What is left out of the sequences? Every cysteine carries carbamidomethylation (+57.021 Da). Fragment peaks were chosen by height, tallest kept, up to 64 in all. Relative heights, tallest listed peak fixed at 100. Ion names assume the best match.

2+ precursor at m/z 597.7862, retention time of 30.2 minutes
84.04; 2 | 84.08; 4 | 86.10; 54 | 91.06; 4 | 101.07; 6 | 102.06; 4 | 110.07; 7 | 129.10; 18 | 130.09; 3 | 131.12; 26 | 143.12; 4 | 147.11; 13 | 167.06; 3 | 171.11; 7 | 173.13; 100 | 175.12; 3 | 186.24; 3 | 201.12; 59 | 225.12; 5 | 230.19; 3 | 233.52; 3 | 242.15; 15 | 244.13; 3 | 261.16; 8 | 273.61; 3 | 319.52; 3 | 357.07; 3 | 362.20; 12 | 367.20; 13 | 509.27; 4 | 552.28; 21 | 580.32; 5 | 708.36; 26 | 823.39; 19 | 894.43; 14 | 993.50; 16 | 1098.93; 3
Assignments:
84.04: Imm-E-H2O
84.08: Imm-K-NH3
86.10: Imm-L/I
101.07: Imm-Q
102.06: Imm-E
129.10: y1-H2O
130.09: y1-NH3
147.11: y1
225.12: b2-NH3
242.15: b2
244.13: y2-NH3
261.16: y2
362.20: y3
509.27: y4
Peptide: LQEDEAFTNK
Probability correct: 0.99
Other possibilities: none
Mods: none
Mass error: +1.2 ppm
Bond coverage: 5 of 9
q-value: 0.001
Precursor neutral mass: 1193.558 Da
Stretches of unproven order: L1-Q2, E3-A6

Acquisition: Protease used: trypsin.